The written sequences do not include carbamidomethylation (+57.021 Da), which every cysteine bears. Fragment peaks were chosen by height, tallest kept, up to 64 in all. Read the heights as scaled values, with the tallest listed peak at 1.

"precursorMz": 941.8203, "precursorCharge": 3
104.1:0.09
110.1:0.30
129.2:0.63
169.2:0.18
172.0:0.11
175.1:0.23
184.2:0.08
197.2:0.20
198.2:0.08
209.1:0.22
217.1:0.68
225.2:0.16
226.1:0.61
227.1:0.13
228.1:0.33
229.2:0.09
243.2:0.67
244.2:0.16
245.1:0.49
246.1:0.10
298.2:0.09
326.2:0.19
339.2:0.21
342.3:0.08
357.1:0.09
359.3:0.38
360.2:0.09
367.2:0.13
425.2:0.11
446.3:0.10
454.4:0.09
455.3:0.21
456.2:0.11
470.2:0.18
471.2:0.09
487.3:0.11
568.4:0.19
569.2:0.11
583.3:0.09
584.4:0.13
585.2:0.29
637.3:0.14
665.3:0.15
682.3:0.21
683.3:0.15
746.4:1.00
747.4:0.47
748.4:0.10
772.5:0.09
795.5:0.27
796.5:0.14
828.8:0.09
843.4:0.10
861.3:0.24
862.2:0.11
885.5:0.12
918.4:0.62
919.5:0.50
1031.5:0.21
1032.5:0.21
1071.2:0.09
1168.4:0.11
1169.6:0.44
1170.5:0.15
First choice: MLNKPVEELNIITCHLGN(deam)GGSVSAIR 0.90
PTMs: deamidation on N18
Elemental formula: C120H203N35O39S2
Theoretical neutral mass: 2822.4419 Da
Error: -1.0 ppm
Share of listed intensity explained: 44%
Observed mass: 2822.439 Da
Residues the ladder does not order: M1-L2, N3-K4, E7-L9, N10-H15, G19-V22, A24-I25
Annotation:
y8+: 746.4
a2+: 217.1
y10+: 918.4
b2+: 245.1
y8+ isotope: 747.4
y22++: 1169.6
y3+: 359.3
imm H: 110.1
y9+: 861.3
y1+: 175.1
y11+: 1031.5
b4-NH3+: 470.2
b5+: 584.4
y17++: 885.5
b4+: 487.3
y9+ isotope: 862.2
y4+: 446.3
y9-H2O+: 843.4
imm M: 104.1
y20++: 1071.2
y3+ isotope: 360.2
y16++ or b14++: 828.8

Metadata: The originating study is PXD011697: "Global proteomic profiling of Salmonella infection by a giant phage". Protein cleavage by trypsin. The instrument was Orbitrap Fusion Lumos. Fragment tolerance: 0.5 m/z.